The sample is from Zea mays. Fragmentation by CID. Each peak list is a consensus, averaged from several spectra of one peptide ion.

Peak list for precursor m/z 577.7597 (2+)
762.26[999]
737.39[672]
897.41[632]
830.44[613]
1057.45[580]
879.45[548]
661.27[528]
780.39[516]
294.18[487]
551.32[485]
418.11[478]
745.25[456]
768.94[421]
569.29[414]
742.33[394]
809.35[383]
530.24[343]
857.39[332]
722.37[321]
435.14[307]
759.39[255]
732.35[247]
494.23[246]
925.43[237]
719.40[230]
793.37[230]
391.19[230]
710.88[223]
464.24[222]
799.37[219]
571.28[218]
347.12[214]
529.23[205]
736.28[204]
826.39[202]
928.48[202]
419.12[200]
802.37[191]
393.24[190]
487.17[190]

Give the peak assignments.
m/z 294.18: y2
m/z 393.24: y3
m/z 737.39: y6
m/z 897.41: y7
m/z 529.23: y8++
m/z 418.11: b3
m/z 762.26: b6
m/z 419.12: b3 13C

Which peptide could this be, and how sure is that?
PC(+57.02)C(+57.02)WSAVFK
Chance of being right: 0.99